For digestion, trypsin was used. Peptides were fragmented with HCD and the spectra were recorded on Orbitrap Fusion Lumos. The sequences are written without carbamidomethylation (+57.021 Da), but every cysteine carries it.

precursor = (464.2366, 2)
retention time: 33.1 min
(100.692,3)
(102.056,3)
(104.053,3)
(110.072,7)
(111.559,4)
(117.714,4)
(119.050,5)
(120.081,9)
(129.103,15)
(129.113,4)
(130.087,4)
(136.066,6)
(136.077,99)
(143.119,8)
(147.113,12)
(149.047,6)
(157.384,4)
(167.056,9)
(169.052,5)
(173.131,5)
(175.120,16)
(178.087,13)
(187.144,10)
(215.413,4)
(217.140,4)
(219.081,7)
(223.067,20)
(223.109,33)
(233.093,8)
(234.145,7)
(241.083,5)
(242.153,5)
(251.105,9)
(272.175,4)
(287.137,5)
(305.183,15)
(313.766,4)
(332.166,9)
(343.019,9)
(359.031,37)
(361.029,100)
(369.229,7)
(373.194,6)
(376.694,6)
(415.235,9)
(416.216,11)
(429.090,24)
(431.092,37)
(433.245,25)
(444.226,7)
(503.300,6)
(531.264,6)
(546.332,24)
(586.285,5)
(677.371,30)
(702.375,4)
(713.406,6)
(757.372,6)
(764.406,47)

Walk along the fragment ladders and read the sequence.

A neutral mass of 926.459 Da follows from the precursor at m/z 464.2366 with charge 2+.

y series, read from the C-terminus, beginning at water plus a proton (19.018):
y1 147.113: +128.095 = K
y2 234.145: +87.032 = S
y3 305.183: +71.038 = A
y4 433.245: +128.062 = Q
y5 546.332: +113.087 = L/I
y6 677.371: +131.039 = M
y7 764.406: +87.035 = S
Delta mass, final y ion to intact peptide (MH+): 163.06 = Y

The matching peptide is YSMIQASK; 926.453 Da is its calculated mass. The masses do not tell L from I, so that choice is not read from the ladders.

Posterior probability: 99%
Assigned peaks: 147.113 is y1, 234.145 is y2, 305.183 is y3, 433.245 is y4, 546.332 is y5, 677.371 is y6, 764.406 is y7, 251.105 is b2, 129.103 is y1-H2O, 130.087 is y1-NH3, 415.235 is y4-H2O, 416.216 is y4-NH3, 233.093 is b2-H2O, 223.109 is a2, 219.081 is internal-SM, 242.153 is internal-IQ, 287.137 is internal-QAS, 332.166 is internal-SMI, 373.194 is internal-MIQ, 104.053 is imm M, 136.077 is imm Y